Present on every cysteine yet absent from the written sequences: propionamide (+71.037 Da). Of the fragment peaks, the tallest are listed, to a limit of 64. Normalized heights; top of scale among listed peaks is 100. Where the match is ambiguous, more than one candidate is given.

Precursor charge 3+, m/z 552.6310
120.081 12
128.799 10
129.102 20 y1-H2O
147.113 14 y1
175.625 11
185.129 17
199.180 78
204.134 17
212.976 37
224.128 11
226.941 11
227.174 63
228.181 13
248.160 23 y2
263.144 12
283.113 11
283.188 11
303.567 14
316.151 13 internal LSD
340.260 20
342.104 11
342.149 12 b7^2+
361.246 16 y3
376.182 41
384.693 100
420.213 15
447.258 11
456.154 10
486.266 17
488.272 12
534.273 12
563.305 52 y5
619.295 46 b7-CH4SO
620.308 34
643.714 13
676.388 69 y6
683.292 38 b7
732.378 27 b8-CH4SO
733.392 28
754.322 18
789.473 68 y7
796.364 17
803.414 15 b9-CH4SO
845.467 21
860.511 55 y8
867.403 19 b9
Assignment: GGLGHM[+15.9949]NIALLSDLTK
Est. probability: 0.95
Not ruled out: GGLGH[+15.9949]MNIALLSDLTK 0.05
The fragments leave the site open.
Calculated mass: 1654.8712 Da
Mass error: -0.0 ppm
Share of listed intensity explained: 41%
Protein: Thioredoxin-dependent peroxide reductase, mitochondrial (PRDX3, P35705)
Neutral mass: 1654.871 Da
Peptide ends: one end was not made by the enzyme

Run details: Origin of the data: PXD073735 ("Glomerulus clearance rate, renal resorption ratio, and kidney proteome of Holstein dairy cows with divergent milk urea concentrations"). The sample derives from Bos taurus. Recorded for this sample: strain: German Holstein; material: kidney cortex and medulla; medium: total mixed ration, 15% crude protein. Proteins were proteolysed with trypsin. MS/MS acquired on Q Exactive HF.